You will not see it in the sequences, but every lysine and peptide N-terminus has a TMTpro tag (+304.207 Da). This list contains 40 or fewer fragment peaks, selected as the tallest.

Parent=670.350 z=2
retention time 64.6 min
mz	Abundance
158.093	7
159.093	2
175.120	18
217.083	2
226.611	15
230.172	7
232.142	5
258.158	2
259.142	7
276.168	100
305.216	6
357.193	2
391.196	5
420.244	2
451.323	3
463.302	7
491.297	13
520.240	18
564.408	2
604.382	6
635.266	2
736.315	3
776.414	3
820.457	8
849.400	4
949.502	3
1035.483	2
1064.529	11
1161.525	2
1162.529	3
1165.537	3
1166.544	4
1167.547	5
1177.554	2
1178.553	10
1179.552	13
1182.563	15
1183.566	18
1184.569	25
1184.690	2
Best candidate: WLTDEDTR
P(correct): 0.99
Calculated mass: 1338.6740 Da | Intensity explained: 61% | Backbone bonds with an ion: 7 of 7 | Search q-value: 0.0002 | Protein's organism: Mus musculus | Precursor neutral mass: 1338.685 Da
Peaks accounted for:
  175.120 y1
  276.168 y2
  391.196 y3
  520.240 y4
  635.266 y5
  736.315 y6
  849.400 y7
  491.297 b1
  604.382 b2
  820.457 b4
  949.502 b5
  1064.529 b6
  158.093 y1-NH3
  258.158 y2-H2O
  259.142 y2-NH3
  463.302 a1
  217.083 internal-TD
  159.093 immonium W
  305.216 tag ion

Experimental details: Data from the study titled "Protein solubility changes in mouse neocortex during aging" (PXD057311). Species of origin: Mus musculus. Recorded for this sample: run type: fraction series; material: neocortex; fraction: basic pH fraction 64. Peptides were generated by digestion with trypsin. Instrument used: Orbitrap Exploris 480. Fragmentation used: HCD.